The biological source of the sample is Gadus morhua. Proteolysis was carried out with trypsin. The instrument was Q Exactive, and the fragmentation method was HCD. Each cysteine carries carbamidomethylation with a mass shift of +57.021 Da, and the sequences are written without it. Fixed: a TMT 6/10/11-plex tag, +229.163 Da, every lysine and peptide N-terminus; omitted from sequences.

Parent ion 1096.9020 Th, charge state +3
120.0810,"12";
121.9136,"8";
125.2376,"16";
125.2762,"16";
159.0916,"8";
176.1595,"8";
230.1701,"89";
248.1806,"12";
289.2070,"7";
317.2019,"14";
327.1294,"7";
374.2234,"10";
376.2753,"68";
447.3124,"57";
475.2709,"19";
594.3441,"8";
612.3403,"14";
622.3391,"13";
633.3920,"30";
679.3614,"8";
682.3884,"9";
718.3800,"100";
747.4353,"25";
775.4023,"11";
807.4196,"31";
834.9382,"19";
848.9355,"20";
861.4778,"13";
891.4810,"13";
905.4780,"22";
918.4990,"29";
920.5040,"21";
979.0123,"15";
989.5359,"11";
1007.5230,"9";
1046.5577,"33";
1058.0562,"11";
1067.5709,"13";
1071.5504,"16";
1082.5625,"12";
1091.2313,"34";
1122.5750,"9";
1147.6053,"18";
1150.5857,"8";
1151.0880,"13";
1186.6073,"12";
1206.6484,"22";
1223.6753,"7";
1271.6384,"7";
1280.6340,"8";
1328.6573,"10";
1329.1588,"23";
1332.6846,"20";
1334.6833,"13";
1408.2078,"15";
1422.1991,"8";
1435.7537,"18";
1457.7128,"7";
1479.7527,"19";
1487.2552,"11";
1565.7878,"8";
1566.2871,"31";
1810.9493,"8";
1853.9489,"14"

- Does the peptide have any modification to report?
  The answer is no.

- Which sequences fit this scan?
  SGTFGQLFRPDNFIFGQTGAGNNWAK
Confidence: confident

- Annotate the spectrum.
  {"immonium F": 120.0810, "immonium W": 159.0916, "tag ion": 230.1701, "a_1": 289.2070, "b_1": 317.2019, "internal PDN": 327.1294, "b_2": 374.2234, "y_1": 376.2753, "y_2": 447.3124, "b_3": 475.2709, "a_4": 594.3441, "b_9^2+": 612.3403, "b_4": 622.3391, "y_3": 633.3920, "b_5": 679.3614, "b_11^2+": 718.3800, "y_4": 747.4353, "b_12^2+": 775.4023, "b_6": 807.4196, "b_13^2+": 848.9355, "y_5": 861.4778, "b_14^2+": 905.4780, "y_6": 918.4990, "b_7": 920.5040, "b_15^2+": 979.0123, "y_7": 989.5359, "b_16^2+": 1007.5230, "y_8": 1046.5577, "b_8": 1067.5709, "b_17^2+": 1071.5504, "prec-NH3^3+": 1091.2313, "y_9": 1147.6053, "b_19^2+": 1150.5857, "b_19^2+ isotope": 1151.0880, "b_9-NH3": 1206.6484, "b_9": 1223.6753, "b_22^2+": 1271.6384, "b_23^2+": 1328.6573, "b_23^2+ isotope": 1329.1588, "y_11": 1332.6846, "b_11": 1435.7537, "y_12": 1479.7527, "y_15": 1853.9489}

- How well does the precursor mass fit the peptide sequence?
  Since the calculated m/z is 1096.9033, the error works out to -1.2 ppm.

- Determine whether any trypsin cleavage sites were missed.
  None present.

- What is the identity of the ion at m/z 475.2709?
  The peak at m/z 475.2709 is the ion b_3, which here means the first 3 residues (SGT), charge 1+.